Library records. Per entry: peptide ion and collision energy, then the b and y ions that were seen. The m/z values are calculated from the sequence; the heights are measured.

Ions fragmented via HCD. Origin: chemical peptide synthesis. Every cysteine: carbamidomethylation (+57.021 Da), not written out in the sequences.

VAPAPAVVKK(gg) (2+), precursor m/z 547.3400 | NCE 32
m/z 171.113 (I 8) = b2,
m/z 268.166 (I 10) = b3,
m/z 339.203 (I 3) = b4,
m/z 378.242 (I 100) = y6++,
m/z 389.251 (I 10) = y2,
m/z 413.761 (I 7) = y7++,
m/z 436.255 (I 2) = b5,
m/z 462.287 (I 32) = y8++,
m/z 488.319 (I 10) = y3,
m/z 497.806 (I 4) = y9++,
m/z 587.388 (I 10) = y4,
m/z 658.425 (I 8) = y5,
m/z 755.477 (I 59) = y6,
m/z 826.515 (I 8) = y7,
m/z 923.567 (I 12) = y8

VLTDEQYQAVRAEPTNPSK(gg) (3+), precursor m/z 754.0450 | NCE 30
m/z 213.160 (I 43) = b2,
m/z 261.156 (I 37) = y1,
m/z 314.207 (I 7) = b3,
m/z 348.188 (I 14) = y2,
m/z 429.234 (I 3) = b4,
m/z 445.241 (I 100) = y3,
m/z 557.286 (I 1) = y9++,
m/z 559.283 (I 10) = y4,
m/z 642.339 (I 4) = y11++,
m/z 660.331 (I 2) = y5,
m/z 706.368 (I 4) = y12++,
m/z 752.376 (I 2) = b13++,
m/z 757.384 (I 32) = y6,
m/z 787.900 (I 10) = y13++,
m/z 851.426 (I 2) = b15++,
m/z 851.929 (I 5) = y14++,
m/z 886.427 (I 2) = y7,
m/z 916.450 (I 6) = y15++,
m/z 957.464 (I 2) = y8,
m/z 973.964 (I 9) = y16++,
m/z 1024.488 (I 28) = y17++,
m/z 1081.030 (I 3) = y18++,
m/z 1113.565 (I 8) = y9,
m/z 1212.633 (I 2) = y10,
m/z 1283.670 (I 4) = y11,
m/z 1411.729 (I 4) = y12,
m/z 1503.744 (I 5) = b13,
m/z 1574.792 (I 3) = y13

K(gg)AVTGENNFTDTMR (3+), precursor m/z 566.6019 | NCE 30
m/z 175.119 (I 7) = y1,
m/z 306.159 (I 5) = y2,
m/z 314.182 (I 8) = b2,
m/z 350.685 (I 2) = b6++,
m/z 385.679 (I 2) = y6++,
m/z 407.207 (I 26) = y3,
m/z 407.706 (I 2) = b7++,
m/z 413.251 (I 23) = b3,
m/z 464.728 (I 8) = b8++,
m/z 514.298 (I 12) = b4,
m/z 522.234 (I 51) = y4,
m/z 538.262 (I 3) = b9++,
m/z 571.320 (I 12) = b5,
m/z 623.282 (I 100) = y5,
m/z 700.362 (I 20) = b6,
m/z 770.350 (I 32) = y6,
m/z 814.405 (I 19) = b7,
m/z 884.393 (I 8) = y7,
m/z 928.448 (I 22) = b8,
m/z 998.436 (I 2) = y8,
m/z 1075.517 (I 1) = b9

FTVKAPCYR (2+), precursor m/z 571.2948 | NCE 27
m/z 175.119 (I 22) = y1,
m/z 249.123 (I 22) = b2,
m/z 397.703 (I 33) = y6++,
m/z 447.237 (I 33) = y7++,
m/z 497.761 (I 33) = y8++,
m/z 547.324 (I 22) = b5,
m/z 595.266 (I 89) = y4,
m/z 666.303 (I 100) = y5,
m/z 794.398 (I 56) = y6,
m/z 893.466 (I 33) = y7

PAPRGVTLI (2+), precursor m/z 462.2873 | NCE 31
m/z 132.102 (I 42) = y1,
m/z 169.097 (I 31) = b2,
m/z 245.186 (I 16) = y2,
m/z 289.674 (I 7) = b6++,
m/z 340.198 (I 31) = b7++,
m/z 396.740 (I 6) = b8++,
m/z 422.251 (I 4) = b4,
m/z 479.272 (I 2) = b5,
m/z 578.341 (I 17) = b6,
m/z 658.425 (I 2) = y6,
m/z 679.389 (I 66) = b7,
m/z 755.477 (I 100) = y7,
m/z 792.473 (I 41) = b8,
m/z 826.515 (I 29) = y8

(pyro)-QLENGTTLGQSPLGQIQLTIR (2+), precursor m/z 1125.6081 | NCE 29
m/z 175.119 (I 33) = y1,
m/z 225.123 (I 3) = b2,
m/z 288.203 (I 22) = y2,
m/z 354.166 (I 5) = b3,
m/z 389.251 (I 45) = y3,
m/z 468.209 (I 12) = b4,
m/z 502.335 (I 22) = y4,
m/z 525.230 (I 39) = b5,
m/z 613.367 (I 5) = y11++,
m/z 626.278 (I 21) = b6,
m/z 630.393 (I 39) = y5,
m/z 743.477 (I 19) = y6,
m/z 840.410 (I 5) = b8,
m/z 871.536 (I 9) = y7,
m/z 897.431 (I 6) = b9,
m/z 928.557 (I 36) = y8,
m/z 1112.522 (I 13) = b11,
m/z 1138.694 (I 100) = y10,
m/z 1225.726 (I 67) = y11,
m/z 1353.785 (I 9) = y12,
m/z 1410.806 (I 90) = y13,
m/z 1523.890 (I 18) = y14,
m/z 1624.938 (I 8) = y15

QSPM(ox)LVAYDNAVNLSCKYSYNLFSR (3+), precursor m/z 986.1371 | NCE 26
m/z 175.119 (I 4) = y1,
m/z 216.098 (I 9) = b2,
m/z 262.151 (I 2) = y2,
m/z 409.219 (I 4) = y3,
m/z 460.186 (I 2) = b4,
m/z 573.270 (I 5) = b5,
m/z 636.346 (I 4) = y5,
m/z 669.319 (I 2) = y10++,
m/z 672.339 (I 5) = b6,
m/z 712.835 (I 5) = y11++,
m/z 743.376 (I 2) = b7,
m/z 769.377 (I 4) = y12++,
m/z 799.410 (I 5) = y6,
m/z 826.398 (I 9) = y13++,
m/z 875.933 (I 4) = y14++,
m/z 886.442 (I 10) = y7,
m/z 911.451 (I 2) = y15++,
m/z 968.473 (I 12) = y16++,
m/z 1025.986 (I 17) = y17++,
m/z 1049.505 (I 12) = y8,
m/z 1107.518 (I 36) = y18++,
m/z 1135.509 (I 4) = b10,
m/z 1143.036 (I 100) = y19++,
m/z 1177.600 (I 4) = y9,
m/z 1192.571 (I 38) = y20++,
m/z 1249.113 (I 21) = y21++,
m/z 1322.630 (I 2) = y22++,
m/z 1337.631 (I 6) = y10,
m/z 1371.157 (I 12) = y23++,
m/z 1424.663 (I 11) = y11,
m/z 1537.747 (I 2) = y12,
m/z 1651.790 (I 7) = y13,
m/z 1750.858 (I 1) = y14

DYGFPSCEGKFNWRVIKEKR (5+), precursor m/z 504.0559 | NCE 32
m/z 175.119 (I 24) = y1,
m/z 279.098 (I 27) = b2,
m/z 303.214 (I 31) = y2,
m/z 336.119 (I 22) = b3,
m/z 432.257 (I 4) = y3,
m/z 459.270 (I 7) = y10+++,
m/z 520.976 (I 11) = y12+++,
m/z 557.846 (I 7) = y8++,
m/z 560.352 (I 2) = y4,
m/z 563.990 (I 4) = y13+++,
m/z 614.867 (I 11) = y9++,
m/z 617.333 (I 27) = y14+++,
m/z 646.344 (I 58) = y15+++,
m/z 678.695 (I 100) = y16+++,
m/z 688.401 (I 20) = y10++,
m/z 780.960 (I 13) = y12++,
m/z 845.481 (I 11) = y13++,
m/z 925.496 (I 9) = y14++,
m/z 969.012 (I 9) = y15++

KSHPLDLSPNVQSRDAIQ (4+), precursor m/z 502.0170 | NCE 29
m/z 147.076 (I 100) = y1,
m/z 216.134 (I 2) = b2,
m/z 260.160 (I 6) = y2,
m/z 339.682 (I 5) = b6++,
m/z 353.193 (I 13) = b3,
m/z 363.861 (I 2) = b10+++,
m/z 396.224 (I 7) = b7++,
m/z 396.884 (I 1) = b11+++,
m/z 409.212 (I 2) = y7++,
m/z 439.740 (I 37) = b8++,
m/z 488.267 (I 13) = b9++,
m/z 545.288 (I 39) = b10++,
m/z 558.957 (I 10) = b15+++,
m/z 563.330 (I 3) = b5,
m/z 564.294 (I 2) = y10++,
m/z 582.636 (I 11) = b16+++,
m/z 594.822 (I 10) = b11++,
m/z 602.326 (I 3) = y5,
m/z 658.852 (I 1) = b12++,
m/z 678.357 (I 6) = b6,
m/z 689.358 (I 24) = y6,
m/z 791.441 (I 6) = b7,
m/z 817.416 (I 17) = y7,
m/z 837.932 (I 10) = b15++,
m/z 873.450 (I 64) = b16++,
m/z 878.473 (I 22) = b8,
m/z 916.485 (I 3) = y8,
m/z 1089.569 (I 2) = b10

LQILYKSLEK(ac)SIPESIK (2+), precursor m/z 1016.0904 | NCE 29
m/z 147.113 (I 12) = y1,
m/z 242.150 (I 60) = b2,
m/z 260.197 (I 5) = y2,
m/z 347.229 (I 15) = y3,
m/z 355.234 (I 48) = b3,
m/z 468.318 (I 15) = b4,
m/z 476.271 (I 3) = y4,
m/z 573.324 (I 100) = y5,
m/z 631.381 (I 8) = b5,
m/z 686.408 (I 6) = y6,
m/z 700.903 (I 5) = y12++,
m/z 773.440 (I 14) = y7,
m/z 782.435 (I 6) = y13++,
m/z 838.977 (I 7) = y14++,
m/z 846.508 (I 7) = b7,
m/z 895.519 (I 10) = y15++,
m/z 943.546 (I 14) = y8,
m/z 1072.589 (I 11) = y9,
m/z 1088.635 (I 6) = b9,
m/z 1185.672 (I 11) = y10,
m/z 1258.741 (I 7) = b10,
m/z 1272.705 (I 32) = y11,
m/z 1345.773 (I 3) = b11,
m/z 1400.800 (I 18) = y12,
m/z 1458.857 (I 7) = b12,
m/z 1563.863 (I 13) = y13,
m/z 1676.947 (I 3) = y14

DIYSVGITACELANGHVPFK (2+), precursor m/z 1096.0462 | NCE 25
m/z 147.113 (I 6) = y1,
m/z 229.118 (I 7) = b2,
m/z 294.181 (I 4) = y2,
m/z 391.234 (I 100) = y3,
m/z 392.182 (I 10) = b3,
m/z 479.214 (I 10) = b4,
m/z 490.302 (I 14) = y4,
m/z 578.282 (I 5) = b5,
m/z 635.304 (I 21) = b6,
m/z 748.388 (I 18) = b7,
m/z 778.898 (I 6) = y14++,
m/z 798.426 (I 14) = y7,
m/z 807.409 (I 28) = y15++,
m/z 849.435 (I 10) = b8,
m/z 856.943 (I 15) = y16++,
m/z 869.463 (I 18) = y8,
m/z 900.459 (I 25) = y17++,
m/z 981.991 (I 24) = y18++,
m/z 1038.533 (I 8) = y19++,
m/z 1111.589 (I 6) = y10,
m/z 1271.620 (I 15) = y11,
m/z 1342.657 (I 14) = y12,
m/z 1443.705 (I 23) = y13,
m/z 1613.810 (I 7) = y15

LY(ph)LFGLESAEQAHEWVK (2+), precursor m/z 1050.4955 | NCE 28
m/z 147.113 (I 9) = y1,
m/z 246.181 (I 6) = y2,
m/z 357.121 (I 85) = b2,
m/z 432.261 (I 7) = y3,
m/z 470.205 (I 100) = b3,
m/z 561.303 (I 11) = y4,
m/z 617.273 (I 31) = b4,
m/z 674.295 (I 26) = b5,
m/z 698.362 (I 21) = y5,
m/z 742.362 (I 22) = y13++,
m/z 769.399 (I 28) = y6,
m/z 787.379 (I 25) = b6,
m/z 815.897 (I 11) = y14++,
m/z 872.439 (I 42) = y15++,
m/z 897.458 (I 10) = y7,
m/z 916.422 (I 11) = b7,
m/z 993.953 (I 7) = y16++,
m/z 1026.500 (I 26) = y8,
m/z 1097.537 (I 29) = y9,
m/z 1184.569 (I 69) = y10,
m/z 1313.612 (I 67) = y11,
m/z 1426.696 (I 12) = y12,
m/z 1483.718 (I 88) = y13,
m/z 1630.786 (I 31) = y14,
m/z 1668.731 (I 7) = b14

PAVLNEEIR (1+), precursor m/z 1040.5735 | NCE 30
m/z 169.097 (I 16) = b2,
m/z 175.119 (I 61) = y1,
m/z 268.166 (I 56) = b3,
m/z 288.203 (I 100) = y2,
m/z 381.250 (I 20) = b4,
m/z 417.246 (I 43) = y3,
m/z 624.335 (I 28) = b6,
m/z 753.378 (I 55) = b7,
m/z 866.462 (I 45) = b8

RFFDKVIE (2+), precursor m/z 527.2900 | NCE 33
m/z 148.060 (I 20) = y1,
m/z 261.145 (I 60) = y2,
m/z 304.177 (I 4) = b2,
m/z 347.687 (I 4) = b5++,
m/z 397.221 (I 62) = b6++,
m/z 451.245 (I 11) = b3,
m/z 453.763 (I 33) = b7++,
m/z 488.308 (I 2) = y4,
m/z 566.272 (I 77) = b4,
m/z 694.367 (I 100) = b5,
m/z 793.436 (I 71) = b6,
m/z 906.520 (I 3) = b7